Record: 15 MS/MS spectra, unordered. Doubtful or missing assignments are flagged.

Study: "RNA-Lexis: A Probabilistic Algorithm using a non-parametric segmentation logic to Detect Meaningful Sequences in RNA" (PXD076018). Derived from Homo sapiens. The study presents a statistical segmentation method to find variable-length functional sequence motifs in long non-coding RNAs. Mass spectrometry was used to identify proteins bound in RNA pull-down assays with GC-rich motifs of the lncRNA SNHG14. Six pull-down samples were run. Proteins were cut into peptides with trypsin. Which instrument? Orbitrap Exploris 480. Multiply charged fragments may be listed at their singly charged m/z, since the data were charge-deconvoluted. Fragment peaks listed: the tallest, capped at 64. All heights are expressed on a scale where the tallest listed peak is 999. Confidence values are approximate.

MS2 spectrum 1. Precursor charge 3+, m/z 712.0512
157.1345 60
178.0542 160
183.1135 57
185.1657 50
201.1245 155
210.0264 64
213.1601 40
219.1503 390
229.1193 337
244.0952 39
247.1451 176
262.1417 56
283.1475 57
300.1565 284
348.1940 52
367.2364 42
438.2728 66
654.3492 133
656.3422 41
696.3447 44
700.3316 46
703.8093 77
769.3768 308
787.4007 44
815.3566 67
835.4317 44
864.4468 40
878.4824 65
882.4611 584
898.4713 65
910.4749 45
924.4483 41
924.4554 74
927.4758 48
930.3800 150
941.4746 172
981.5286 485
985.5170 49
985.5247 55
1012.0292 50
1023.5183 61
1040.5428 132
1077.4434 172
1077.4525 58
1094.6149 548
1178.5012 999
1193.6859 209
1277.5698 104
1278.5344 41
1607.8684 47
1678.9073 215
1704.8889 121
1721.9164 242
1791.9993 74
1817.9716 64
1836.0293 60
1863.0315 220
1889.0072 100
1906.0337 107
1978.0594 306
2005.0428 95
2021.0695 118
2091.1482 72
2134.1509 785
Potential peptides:
1. IDALNENK(+43.01)VLVLDTDYKK - fairly high, 85%
Theoretical neutral mass: 2133.1317 Da
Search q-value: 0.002
Peaks accounted for: y3 438.27 | y5 654.35 | y6 769.38 | y7 882.46 | y8 981.53 | y9 1094.61 | y10 1193.69 | y13 1607.87 | y14 1721.92 | y16 1906.03 | y17 2021.07 | b2 229.12 | b3 300.16 | b8 941.47 | b9 1040.54 | y7-H2O 864.45 | y14-NH3 1704.89 | y15-NH3 1817.97 | y16-NH3 1889.01 | b8-NH3 924.45 | b9-NH3 1023.52 | b17-H2O^2 985.52 | a2 201.12 | precursor 2134.15 | internal VL-CO 185.17 | internal VL 213.16 | internal NE 244.10

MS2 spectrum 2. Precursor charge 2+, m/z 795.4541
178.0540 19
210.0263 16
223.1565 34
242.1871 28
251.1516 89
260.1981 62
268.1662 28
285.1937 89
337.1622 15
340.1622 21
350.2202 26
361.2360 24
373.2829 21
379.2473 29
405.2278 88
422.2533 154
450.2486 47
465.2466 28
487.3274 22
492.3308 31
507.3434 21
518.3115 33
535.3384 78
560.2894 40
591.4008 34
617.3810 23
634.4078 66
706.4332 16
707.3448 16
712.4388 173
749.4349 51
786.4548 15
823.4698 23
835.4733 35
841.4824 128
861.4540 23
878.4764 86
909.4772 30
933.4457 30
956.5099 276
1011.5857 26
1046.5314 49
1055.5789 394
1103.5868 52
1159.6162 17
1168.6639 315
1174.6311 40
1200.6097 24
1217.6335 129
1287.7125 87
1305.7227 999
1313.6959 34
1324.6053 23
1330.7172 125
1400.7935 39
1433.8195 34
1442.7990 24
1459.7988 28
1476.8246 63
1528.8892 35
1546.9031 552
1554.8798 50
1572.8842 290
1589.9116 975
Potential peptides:
1. LK(+43.01)HLVDEPQNLIK - fairly high, 85%
Theoretical neutral mass: 1588.8937 Da
Peaks accounted for: y2 260.20 | y3 373.28 | y4 487.33 | y6 712.44 | y7 841.48 | y8 956.51 | y9 1055.58 | y10 1168.66 | y11 1305.72 | y12 1476.82 | b2 285.19 | b3 422.25 | b4 535.34 | b5 634.41 | b6 749.43 | b7 878.48 | b9 1103.59 | b10 1217.63 | b11 1330.72 | y2-H2O 242.19 | y7-H2O 823.47 | y11-H2O 1287.71 | y12-NH3 1459.80 | b2-NH3 268.17 | b3-NH3 405.23 | b4-NH3 518.31 | b5-NH3 617.38 | b7-NH3 861.45 | b10-NH3 1200.61 | b11-NH3 1313.70 | a4 507.34 | precursor-H2O^2 786.45 | precursor 1589.91 | internal HL-CO 223.16 | internal HL 251.15 | internal PQN 340.16 | internal HLV 350.22 | internal HLVD 465.25

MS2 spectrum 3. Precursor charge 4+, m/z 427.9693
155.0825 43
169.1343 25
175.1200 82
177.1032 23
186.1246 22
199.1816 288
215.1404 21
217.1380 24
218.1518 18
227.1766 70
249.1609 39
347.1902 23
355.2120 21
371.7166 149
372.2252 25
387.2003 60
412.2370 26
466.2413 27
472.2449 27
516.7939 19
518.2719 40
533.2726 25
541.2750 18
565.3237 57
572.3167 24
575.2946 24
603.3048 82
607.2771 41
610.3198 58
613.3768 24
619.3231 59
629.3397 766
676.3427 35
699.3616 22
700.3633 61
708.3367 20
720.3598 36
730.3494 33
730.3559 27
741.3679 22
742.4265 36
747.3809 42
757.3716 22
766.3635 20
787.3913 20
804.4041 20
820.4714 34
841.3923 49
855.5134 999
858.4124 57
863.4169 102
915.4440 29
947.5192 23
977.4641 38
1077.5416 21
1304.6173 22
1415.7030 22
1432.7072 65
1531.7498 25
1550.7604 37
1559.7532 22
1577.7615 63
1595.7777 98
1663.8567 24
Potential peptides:
1. LYKE(+57.02)ELEQTYHAK - very low, 10%
2. LYKEE(+57.02)LEQTYHAK - very low, 10%
3. (+57.02)-LYKEELEQTYHAK - very low, 10%
4. LYK(+57.02)EELEQTYHAK - very low, 5%
Same sequence; the site is what is uncertain.
Peaks accounted for (best match): y2 218.15 | y3 355.21 | y4 518.27 | y5 619.32 | y6 747.38 | y10 1304.62 | y11 1432.71 | y12 1595.78 | b5 720.36 | y6-NH3 730.35 | y7-H2O 858.41 | y12-H2O 1577.76 | a2 249.16

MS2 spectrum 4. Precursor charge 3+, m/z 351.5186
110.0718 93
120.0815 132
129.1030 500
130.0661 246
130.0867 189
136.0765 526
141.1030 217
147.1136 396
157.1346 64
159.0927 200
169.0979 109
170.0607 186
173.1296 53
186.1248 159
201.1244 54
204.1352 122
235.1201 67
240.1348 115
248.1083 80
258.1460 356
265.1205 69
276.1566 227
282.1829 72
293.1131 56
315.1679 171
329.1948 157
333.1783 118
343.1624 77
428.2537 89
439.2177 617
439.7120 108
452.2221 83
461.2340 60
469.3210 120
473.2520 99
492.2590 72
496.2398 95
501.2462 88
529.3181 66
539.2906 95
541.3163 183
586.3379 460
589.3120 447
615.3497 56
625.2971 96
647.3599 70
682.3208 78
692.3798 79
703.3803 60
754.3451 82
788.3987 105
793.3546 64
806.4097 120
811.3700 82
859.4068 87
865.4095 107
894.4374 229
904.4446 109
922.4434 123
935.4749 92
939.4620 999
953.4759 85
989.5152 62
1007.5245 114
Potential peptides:
1. (+57.02)-IKEWYEK - low, 55%
2. IK(+57.02)EWYEK - very low, 15%
3. IKE(+57.02)WYEK - very low, 5%
Same sequence; the site is what is uncertain.
Peaks accounted for (best match): y1 147.11 | y2 276.16 | y3 439.22 | y4 625.30 | y5 754.35 | b3 428.25 | y1-H2O 129.10 | y1-NH3 130.09 | y2-H2O 258.15 | y2-NH3^2 130.07 | y6-NH3 865.41 | b2-NH3 282.18 | b2-H2O^2 141.10 | immonium Y 136.08 | immonium W 159.09

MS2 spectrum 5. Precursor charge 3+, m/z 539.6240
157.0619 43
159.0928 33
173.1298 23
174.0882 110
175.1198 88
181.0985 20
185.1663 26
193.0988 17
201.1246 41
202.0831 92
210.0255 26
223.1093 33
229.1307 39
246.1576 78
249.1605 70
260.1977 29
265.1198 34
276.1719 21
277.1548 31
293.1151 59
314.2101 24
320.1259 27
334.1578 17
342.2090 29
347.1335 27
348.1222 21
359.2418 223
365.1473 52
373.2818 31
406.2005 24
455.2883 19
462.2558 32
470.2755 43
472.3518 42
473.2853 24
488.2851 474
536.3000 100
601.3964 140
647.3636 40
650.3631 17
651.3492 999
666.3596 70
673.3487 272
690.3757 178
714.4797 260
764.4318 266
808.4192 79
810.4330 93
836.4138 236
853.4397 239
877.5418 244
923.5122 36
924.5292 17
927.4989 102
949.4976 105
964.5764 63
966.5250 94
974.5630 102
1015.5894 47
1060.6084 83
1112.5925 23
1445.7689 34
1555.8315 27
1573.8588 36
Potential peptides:
1. KFWGK(+43.01)YLYEIAR - fairly high, 90%
Theoretical neutral mass: 1615.8511 Da
Peaks accounted for: y1 175.12 | y2 246.16 | y3 359.24 | y4 488.29 | y5 651.35 | y6 764.43 | y7 927.50 | b2 276.17 | b3 462.26 | b5 690.38 | b6 853.44 | b7 966.53 | y2-NH3 229.13 | y4-H2O 470.28 | b5-NH3 673.35 | b6-NH3 836.41 | b7-NH3 949.50 | internal YL-CO 249.16 | internal YE-CO 265.12 | internal YL 277.15 | internal YE 293.12 | internal FW 334.16 | internal LYE 406.20 | immonium W 159.09

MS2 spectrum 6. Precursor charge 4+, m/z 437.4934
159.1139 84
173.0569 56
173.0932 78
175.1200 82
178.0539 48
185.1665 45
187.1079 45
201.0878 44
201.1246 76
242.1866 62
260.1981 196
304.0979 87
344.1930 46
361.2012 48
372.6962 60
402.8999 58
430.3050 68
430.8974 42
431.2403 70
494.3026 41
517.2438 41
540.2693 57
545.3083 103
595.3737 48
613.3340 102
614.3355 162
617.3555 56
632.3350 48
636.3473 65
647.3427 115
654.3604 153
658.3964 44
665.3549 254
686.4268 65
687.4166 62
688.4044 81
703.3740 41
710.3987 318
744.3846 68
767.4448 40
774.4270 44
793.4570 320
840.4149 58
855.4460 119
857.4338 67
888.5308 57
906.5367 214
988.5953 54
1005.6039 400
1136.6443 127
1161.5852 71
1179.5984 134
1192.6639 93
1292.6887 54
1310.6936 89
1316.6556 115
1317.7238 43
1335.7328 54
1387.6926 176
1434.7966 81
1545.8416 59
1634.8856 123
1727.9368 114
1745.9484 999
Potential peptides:
1. ISGNNKGVSPEPIH(+57.02)LK - very low, 25%
2. ISGNNKGVSPE(+57.02)PIHLK - very low, 5%
Same sequence; the site is what is uncertain.
Peaks accounted for (best match): y2 260.20 | y6 793.46 | b2 201.12 | b6 614.34 | b9 857.43 | b13^2 647.34 | b14^2 744.38 | y2-H2O 242.19 | b9-NH3 840.41

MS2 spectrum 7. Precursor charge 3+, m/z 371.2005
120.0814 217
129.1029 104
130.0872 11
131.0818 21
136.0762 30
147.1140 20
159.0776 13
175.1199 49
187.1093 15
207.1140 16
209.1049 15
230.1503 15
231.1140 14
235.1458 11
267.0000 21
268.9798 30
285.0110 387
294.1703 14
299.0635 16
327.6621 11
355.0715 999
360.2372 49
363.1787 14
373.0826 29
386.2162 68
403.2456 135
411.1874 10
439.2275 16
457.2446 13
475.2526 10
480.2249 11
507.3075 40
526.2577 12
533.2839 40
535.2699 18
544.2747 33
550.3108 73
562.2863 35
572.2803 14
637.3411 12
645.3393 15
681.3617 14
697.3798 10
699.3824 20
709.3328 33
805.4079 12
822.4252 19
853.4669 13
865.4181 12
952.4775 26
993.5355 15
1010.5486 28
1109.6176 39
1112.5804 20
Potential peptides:
1. TKGTSSFGK(+43.01)R - fairly high, 90%
Theoretical neutral mass: 1110.5782 Da
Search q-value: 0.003
Peaks accounted for: y1 175.12 | y3 403.25 | y4 550.31 | y5 637.34 | y9 1010.55 | b2 230.15 | b5 475.25 | b6 562.29 | y3-NH3 386.22 | y4-NH3 533.28 | y8-NH3 865.42 | b5-H2O 457.24 | b6-H2O 544.27 | immonium F 120.08

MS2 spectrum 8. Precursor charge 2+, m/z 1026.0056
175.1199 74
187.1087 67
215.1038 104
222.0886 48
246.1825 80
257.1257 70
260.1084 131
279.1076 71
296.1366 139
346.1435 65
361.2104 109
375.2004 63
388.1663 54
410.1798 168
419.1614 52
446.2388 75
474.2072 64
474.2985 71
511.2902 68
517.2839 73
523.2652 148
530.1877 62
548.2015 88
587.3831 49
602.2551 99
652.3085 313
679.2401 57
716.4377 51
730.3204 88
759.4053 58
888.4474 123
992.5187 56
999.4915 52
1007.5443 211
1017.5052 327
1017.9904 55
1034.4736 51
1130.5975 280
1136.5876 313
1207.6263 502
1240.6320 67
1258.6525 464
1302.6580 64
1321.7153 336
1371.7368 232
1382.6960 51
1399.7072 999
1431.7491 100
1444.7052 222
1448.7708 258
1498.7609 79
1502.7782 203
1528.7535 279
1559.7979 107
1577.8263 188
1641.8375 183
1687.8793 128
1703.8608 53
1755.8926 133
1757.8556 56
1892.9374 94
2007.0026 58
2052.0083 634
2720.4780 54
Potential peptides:
1. DVMQQQLAEYQELLDVK as its M+1 isotope - medium, 70%
2. DVMQQ(+0.98)QLAEYQELLDVK - very low, 10%
Peaks accounted for (best match): y2 246.18 | y3 361.21 | y4 474.30 | y5 587.38 | y8 1007.54 | y9 1136.59 | y10 1207.63 | y12 1448.77 | b2 215.10 | b3 346.14 | b4 474.21 | b6 730.32 | y12-NH3 1431.75 | y13-NH3 1559.80 | y14-NH3 1687.88 | a2 187.11 | internal MQQ 388.17

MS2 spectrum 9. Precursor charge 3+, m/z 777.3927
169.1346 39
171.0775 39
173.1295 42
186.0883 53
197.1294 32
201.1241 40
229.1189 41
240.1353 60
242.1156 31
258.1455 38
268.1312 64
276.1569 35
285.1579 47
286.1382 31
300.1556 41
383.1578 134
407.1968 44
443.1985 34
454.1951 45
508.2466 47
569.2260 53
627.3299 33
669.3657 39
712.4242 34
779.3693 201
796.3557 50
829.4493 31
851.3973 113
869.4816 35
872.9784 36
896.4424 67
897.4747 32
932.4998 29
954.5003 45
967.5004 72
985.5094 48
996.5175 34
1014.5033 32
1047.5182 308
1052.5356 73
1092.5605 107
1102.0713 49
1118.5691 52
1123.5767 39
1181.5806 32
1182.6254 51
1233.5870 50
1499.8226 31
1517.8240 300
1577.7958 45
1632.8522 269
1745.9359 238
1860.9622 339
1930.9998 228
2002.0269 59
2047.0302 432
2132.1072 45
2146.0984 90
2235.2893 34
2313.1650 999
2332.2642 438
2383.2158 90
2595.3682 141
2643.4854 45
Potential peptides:
1. QGVDADINGLRQVLDN(+0.98)LTMEK - medium, 80%
Peaks accounted for: y2 276.16 | y3 407.20 | y4 508.25 | y15^2 872.98 | y17 1931.00 | b2 186.09 | b3 285.16 | y2-H2O 258.15 | y18-H2O^2 1014.50 | y20-H2O^2 1092.56 | b3-NH3 268.13 | b4-NH3 383.16 | b5-NH3 454.20 | b6-NH3 569.23 | b8-NH3 796.36 | b15-NH3 1577.80 | internal ADI 300.16

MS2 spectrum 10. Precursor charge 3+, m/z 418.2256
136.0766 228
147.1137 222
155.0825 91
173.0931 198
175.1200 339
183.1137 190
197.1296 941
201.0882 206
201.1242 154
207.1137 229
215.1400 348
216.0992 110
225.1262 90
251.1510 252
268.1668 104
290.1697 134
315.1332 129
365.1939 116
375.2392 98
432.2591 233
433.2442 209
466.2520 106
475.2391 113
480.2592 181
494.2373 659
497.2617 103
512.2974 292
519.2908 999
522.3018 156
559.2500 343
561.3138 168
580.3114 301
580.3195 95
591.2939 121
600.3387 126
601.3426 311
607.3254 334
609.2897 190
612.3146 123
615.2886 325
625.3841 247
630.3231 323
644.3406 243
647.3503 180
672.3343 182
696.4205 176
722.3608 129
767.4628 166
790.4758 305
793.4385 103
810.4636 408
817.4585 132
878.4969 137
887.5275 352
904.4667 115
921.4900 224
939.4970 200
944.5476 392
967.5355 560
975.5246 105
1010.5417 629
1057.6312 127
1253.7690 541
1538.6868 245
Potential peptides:
1. EIAENALGK(+43.01)HK - fairly high, 90%
Theoretical neutral mass: 1251.6571 Da
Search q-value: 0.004
Peaks accounted for: y1 147.11 | y4 512.30 | y5 625.38 | y6 696.42 | y7 810.46 | y9 1010.54 | y7-NH3 793.44 | y8-H2O 921.49 | y9-NH3^2 497.26 | b2-H2O 225.13 | a2 215.14

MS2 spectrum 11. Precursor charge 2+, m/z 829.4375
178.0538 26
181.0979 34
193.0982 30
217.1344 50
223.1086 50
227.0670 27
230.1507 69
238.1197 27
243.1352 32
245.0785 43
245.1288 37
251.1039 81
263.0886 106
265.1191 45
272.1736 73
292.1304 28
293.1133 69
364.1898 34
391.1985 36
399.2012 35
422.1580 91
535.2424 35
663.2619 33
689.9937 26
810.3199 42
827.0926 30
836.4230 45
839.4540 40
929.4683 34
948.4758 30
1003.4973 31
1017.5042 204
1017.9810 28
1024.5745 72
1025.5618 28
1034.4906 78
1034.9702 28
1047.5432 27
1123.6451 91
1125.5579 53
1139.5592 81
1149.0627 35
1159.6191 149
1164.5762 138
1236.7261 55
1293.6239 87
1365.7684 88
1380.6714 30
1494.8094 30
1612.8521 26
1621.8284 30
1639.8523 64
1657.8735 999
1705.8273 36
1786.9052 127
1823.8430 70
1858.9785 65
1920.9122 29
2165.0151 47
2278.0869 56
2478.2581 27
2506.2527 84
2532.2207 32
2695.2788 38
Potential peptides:
1. YEEIVK(+57.02)EVSTYIK - medium, 75%
Peaks accounted for: y7 839.45 | y8 1024.57 | y9 1123.65 | y10 1236.73 | y11 1365.77 | y12 1494.81 | b2 293.11 | b3 422.16 | b4 535.24 | b7 948.48 | b8 1047.54 | b11-H2O 1380.67 | a2 265.12 | precursor 1657.87

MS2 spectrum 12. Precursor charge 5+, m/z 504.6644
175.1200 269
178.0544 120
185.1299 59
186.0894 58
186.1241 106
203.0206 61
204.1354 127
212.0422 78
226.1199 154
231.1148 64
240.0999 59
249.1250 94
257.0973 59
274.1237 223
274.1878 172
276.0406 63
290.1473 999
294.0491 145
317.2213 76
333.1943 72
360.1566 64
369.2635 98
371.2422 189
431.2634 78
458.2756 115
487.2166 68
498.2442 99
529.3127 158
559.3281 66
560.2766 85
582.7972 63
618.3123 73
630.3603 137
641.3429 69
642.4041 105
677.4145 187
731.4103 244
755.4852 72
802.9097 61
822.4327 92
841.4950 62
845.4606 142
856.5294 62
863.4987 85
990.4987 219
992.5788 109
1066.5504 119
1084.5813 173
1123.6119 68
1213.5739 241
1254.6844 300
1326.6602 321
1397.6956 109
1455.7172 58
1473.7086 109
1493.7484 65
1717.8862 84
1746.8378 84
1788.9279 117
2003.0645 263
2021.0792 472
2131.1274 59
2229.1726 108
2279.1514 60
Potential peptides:
1. IC(+57.02)PQPEEHRIQ(+0.98)HHTLLASPVR - fairly high, 85%
Theoretical neutral mass: 2518.2863 Da
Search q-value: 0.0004
Peaks accounted for: y1 175.12 | y2 274.19 | y3 371.24 | y3^2 186.12 | y4 458.28 | y5 529.31 | y7 755.49 | y8 856.53 | y17 2021.08 | b2 274.12 | y17-H2O 2003.06 | y18-H2O 2131.13 | y18-NH3^2 1066.55 | y19-NH3 2229.17 | b8-H2O^2 487.22 | b14-H2O 1746.84

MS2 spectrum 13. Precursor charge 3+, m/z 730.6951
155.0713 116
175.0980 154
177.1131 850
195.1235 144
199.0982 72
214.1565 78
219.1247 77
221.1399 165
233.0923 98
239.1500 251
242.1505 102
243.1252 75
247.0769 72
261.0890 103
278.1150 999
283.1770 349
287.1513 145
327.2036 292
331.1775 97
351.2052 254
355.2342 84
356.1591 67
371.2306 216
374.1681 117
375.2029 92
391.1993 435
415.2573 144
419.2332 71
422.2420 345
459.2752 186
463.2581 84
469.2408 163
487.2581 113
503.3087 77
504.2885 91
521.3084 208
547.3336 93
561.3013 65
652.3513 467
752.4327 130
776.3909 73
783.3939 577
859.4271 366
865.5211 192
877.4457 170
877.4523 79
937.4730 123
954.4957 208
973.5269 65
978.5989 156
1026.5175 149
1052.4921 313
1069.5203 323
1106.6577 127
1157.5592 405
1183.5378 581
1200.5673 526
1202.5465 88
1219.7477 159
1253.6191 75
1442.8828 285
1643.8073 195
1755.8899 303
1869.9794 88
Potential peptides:
1. YNILGTNTIMDK(+43.01)MMVAGFK - fairly high, 90%
Theoretical neutral mass: 2189.0683 Da
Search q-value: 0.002
Peaks accounted for: y3 351.21 | y4 422.24 | y5 521.31 | y6 652.35 | y7 783.39 | y8 954.50 | y9 1069.52 | y10 1200.57 | b2 278.12 | b3 391.20 | b4 504.29 | b5 561.30 | b7 776.39 | b8 877.45 | y8-NH3 937.47 | y8-NH3^2 469.24 | y9-NH3 1052.49 | y10-NH3 1183.54 | b2-NH3 261.09 | b4-NH3 487.26 | b8-H2O 859.43 | internal MD 247.08 | internal GTNT 374.17 | internal VAGF 375.20

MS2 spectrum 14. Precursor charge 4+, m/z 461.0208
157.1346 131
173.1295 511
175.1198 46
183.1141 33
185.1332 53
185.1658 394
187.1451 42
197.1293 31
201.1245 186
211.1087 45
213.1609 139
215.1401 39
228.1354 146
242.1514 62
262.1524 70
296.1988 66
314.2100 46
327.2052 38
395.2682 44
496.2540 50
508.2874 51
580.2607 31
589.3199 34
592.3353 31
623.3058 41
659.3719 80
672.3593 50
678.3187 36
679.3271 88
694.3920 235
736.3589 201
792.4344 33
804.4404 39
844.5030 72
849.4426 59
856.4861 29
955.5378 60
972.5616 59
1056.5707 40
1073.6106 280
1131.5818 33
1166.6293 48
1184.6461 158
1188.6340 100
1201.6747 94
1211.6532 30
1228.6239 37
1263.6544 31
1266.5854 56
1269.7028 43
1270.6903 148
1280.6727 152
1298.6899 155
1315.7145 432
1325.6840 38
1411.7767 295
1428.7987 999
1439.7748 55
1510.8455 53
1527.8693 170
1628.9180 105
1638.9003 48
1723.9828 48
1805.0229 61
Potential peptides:
1. VLTVINQTQK(+57.02)ENLRK - low, 55%
2. VLTVINQTQKE(+57.02)NLRK - very low, 10%
Same sequence; the site is what is uncertain.
Peaks accounted for (best match): y6 844.50 | y7 972.56 | y8 1073.61 | y9 1201.67 | y10 1315.71 | y11 1428.80 | y12 1527.87 | y13 1628.92 | b2 213.16 | b3 314.21 | y7-NH3 955.54 | y9-NH3 1184.65 | y9-H2O^2 592.34 | y10-NH3 1298.69 | y11-NH3 1411.78 | y12-NH3 1510.85 | y14-H2O 1723.98 | b3-H2O 296.20 | b4-H2O 395.27 | a2 185.17 | internal TV-CO 173.13 | internal TV-H2O 183.11 | internal LT-CO 187.15 | internal LT-H2O 197.13 | internal TV 201.12 | internal LT 215.14 | internal IN 228.14 | internal VIN 327.21

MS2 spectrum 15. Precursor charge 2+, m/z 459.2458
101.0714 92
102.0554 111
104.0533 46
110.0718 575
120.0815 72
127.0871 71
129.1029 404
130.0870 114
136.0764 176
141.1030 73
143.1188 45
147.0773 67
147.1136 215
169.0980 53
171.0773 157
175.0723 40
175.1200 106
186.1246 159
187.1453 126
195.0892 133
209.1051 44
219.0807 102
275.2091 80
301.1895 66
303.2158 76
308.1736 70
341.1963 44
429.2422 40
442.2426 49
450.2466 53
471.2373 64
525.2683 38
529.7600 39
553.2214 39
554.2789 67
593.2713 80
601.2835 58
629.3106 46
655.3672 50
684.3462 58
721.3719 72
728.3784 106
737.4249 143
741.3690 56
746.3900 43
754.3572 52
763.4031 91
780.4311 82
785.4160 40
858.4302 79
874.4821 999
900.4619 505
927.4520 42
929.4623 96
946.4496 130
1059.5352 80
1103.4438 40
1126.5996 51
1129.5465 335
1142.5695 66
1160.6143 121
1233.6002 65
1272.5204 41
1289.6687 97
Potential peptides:
1. HGLYEK(+43.01)K - medium, 65%
Peaks accounted for: y1 147.11 | y6 780.43 | b2 195.09 | b3 308.17 | b4 471.24 | y1-H2O 129.10 | y1-NH3 130.09 | y2-NH3 301.19 | y6-NH3 763.40 | b6-NH3 754.36 | precursor-H2O^2 450.25 | immonium E 102.06 | immonium H 110.07 | immonium Y 136.08